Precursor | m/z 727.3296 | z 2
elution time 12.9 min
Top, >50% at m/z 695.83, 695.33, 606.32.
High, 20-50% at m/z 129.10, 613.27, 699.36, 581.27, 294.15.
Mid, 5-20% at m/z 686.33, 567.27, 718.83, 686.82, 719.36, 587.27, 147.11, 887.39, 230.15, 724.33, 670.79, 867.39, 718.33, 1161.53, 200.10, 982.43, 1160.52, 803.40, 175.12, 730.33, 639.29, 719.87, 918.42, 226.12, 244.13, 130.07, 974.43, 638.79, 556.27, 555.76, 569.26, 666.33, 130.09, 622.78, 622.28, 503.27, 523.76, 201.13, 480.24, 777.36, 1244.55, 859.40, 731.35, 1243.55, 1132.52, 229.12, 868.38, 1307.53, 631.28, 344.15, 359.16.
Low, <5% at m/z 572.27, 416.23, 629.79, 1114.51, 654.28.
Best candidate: LDDKDHYSWM(+15.99)K [99%]
Theoretical neutral mass: 1452.6344 Da; Precursor error: +7.1 ppm; Explained intensity: 68%; Cleavages seen: 10 of 10; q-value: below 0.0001; Protein: Periplasmic [NiFe] hydrogenase large subunit (C3Y92_13770, A0A4V0YR16); Location: 362-372; Measured neutral mass: 1452.645 Da
Fragment assignments:
  129.10 y1-H2O
  130.09 y1-NH3
  147.11 y1
  201.13 a2
  229.12 b2
  230.15 y2-CH4SO
  294.15 y2
  344.15 b3
  359.16 internal-DDK
  416.23 y3-CH4SO
  480.24 y3
  503.27 y4-CH4SO
  523.76 y8-CH4SO^2
  555.76 y8^2
  556.27 y8^2 isotope
  567.27 y4
  569.26 b5-H2O
  587.27 b5
  613.27 y9^2
  638.79 y10-CH4SO^2
  639.29 y10-CH4SO^2 isotope
  654.28 b10^2
  666.33 y5-CH4SO
  670.79 y10^2
  695.33 precursor-CH4SO^2
  695.83 precursor-CH4SO^2 isotope
  718.33 precursor-H2O^2
  718.83 precursor-NH3^2
  724.33 b6
  730.33 y5
  859.40 a7
  867.39 y6
  887.39 b7
  918.42 y7-CH4SO
  974.43 b8
  982.43 y7
  1132.52 a9
  1160.52 b9
  1243.55 b10-CH4SO
  1244.55 b10-CH4SO isotope
  1307.53 b10

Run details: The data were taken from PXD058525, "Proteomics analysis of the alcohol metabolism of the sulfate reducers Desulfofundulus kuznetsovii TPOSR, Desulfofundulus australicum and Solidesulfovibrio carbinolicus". Sample conditions: material: cells; genotype: wild type; treatment: electron donor: ethanol; dose: 20 mM; medium: sulfate basal medium with cobalt and vitamin B12; time: mid-exponential phase. The peptides result from digestion with trypsin. Note that the data were acquired on Orbitrap Exploris 480 with HCD fragmentation.